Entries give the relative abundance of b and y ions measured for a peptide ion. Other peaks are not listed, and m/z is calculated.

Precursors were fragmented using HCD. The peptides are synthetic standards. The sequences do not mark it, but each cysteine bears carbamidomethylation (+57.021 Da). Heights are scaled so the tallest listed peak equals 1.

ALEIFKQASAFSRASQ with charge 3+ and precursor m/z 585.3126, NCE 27
[147.076, 0.14](y1)  [185.128, 0.93](b2)  [234.108, 0.07](y2)  [305.146, 0.02](y3)  [314.171, 0.49](b3)
[348.177, 0.25](y6^2+)  [383.696, 0.05](y7^2+)  [415.742, 0.07](b7^2+)  [427.255, 0.11](b4)  [451.261, 0.04](b8^2+)
[461.247, 0.11](y4)  [494.777, 0.05](b9^2+)  [526.760, 0.01](y10^2+)  [530.295, 0.02](b10^2+)  [548.279, 0.51](y5)
[574.324, 0.06](b5)  [590.807, 0.20](y11^2+)  [647.346, 0.01](b12^2+)  [664.341, 0.42](y12^2+)  [695.347, 0.61](y6)
[702.419, 0.03](b6)  [720.883, 0.41](y13^2+)  [725.396, 0.03](b13^2+)  [760.915, 0.03](b14^2+)  [766.384, 0.31](y7)
[785.405, 1.00](y14^2+)  [804.431, 0.07](b15^2+)  [830.477, 0.06](b7)  [841.947, 0.03](y15^2+)  [853.416, 0.20](y8)
[901.514, 0.05](b8)  [924.453, 0.11](y9)  [988.546, 0.04](b9)  [1052.512, 0.10](y10)  [1059.583, 0.05](b10)
[1180.607, 0.01](y11)

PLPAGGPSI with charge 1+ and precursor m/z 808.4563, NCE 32
[211.144, 0.12](b2)  [219.134, 0.01](y2)  [308.197, 0.04](b3)  [316.187, 0.19](y3)  [373.208, 0.06](y4)
[379.234, 0.05](b4)  [430.230, 0.08](y5)  [436.255, 0.05](b5)  [493.277, 0.08](b6)  [501.267, 0.05](y6)
[598.320, 1.00](y7)  [677.362, 0.03](b8)  [711.404, 0.08](y8)

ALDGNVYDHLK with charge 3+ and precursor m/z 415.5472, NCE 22
[147.113, 0.03](y1)  [185.128, 0.20](b2)  [260.197, 0.04](y2)  [300.155, 0.02](b3)  [338.177, 0.02](y5^2+)
[387.711, 0.02](y6^2+)  [397.256, 0.05](y3)  [444.732, 0.06](y7^2+)  [471.220, 0.02](b5)  [473.243, 0.15](y8^2+)
[512.283, 0.11](y4)  [530.757, 1.00](y9^2+)  [570.288, 0.01](b6)  [587.299, 0.21](y10^2+)  [675.346, 0.38](y5)
[774.414, 0.10](y6)  [888.457, 0.02](y7)  [945.479, 0.02](y8)